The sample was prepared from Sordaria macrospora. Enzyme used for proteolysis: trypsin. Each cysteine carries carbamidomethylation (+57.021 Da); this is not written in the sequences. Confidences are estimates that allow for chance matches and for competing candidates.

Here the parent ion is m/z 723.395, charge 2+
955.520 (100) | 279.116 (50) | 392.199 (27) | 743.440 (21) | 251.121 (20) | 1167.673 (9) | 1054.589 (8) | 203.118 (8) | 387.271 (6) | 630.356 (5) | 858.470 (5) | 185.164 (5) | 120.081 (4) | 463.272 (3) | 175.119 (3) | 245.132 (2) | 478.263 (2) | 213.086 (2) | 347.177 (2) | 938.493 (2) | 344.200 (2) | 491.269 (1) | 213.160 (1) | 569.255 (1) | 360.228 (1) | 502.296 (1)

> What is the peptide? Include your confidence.
FMLVPDLGADLVR [very high]

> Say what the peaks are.
  120.081 imm. F
  175.119 y1
  185.164 LV-CO internal
  213.086 PD internal
  213.160 LV internal
  245.132 ML internal
  251.121 a2
  279.116 b2
  344.200 MLV internal
  387.271 y3
  392.199 b3
  463.272 a4
  478.263 y9²⁺
  491.269 b4
  502.296 y4
  569.255 PDLGAD internal
  630.356 y6
  743.440 y7
  858.470 y8
  938.493 y9-NH3
  955.520 y9
  1054.589 y10
  1167.673 y11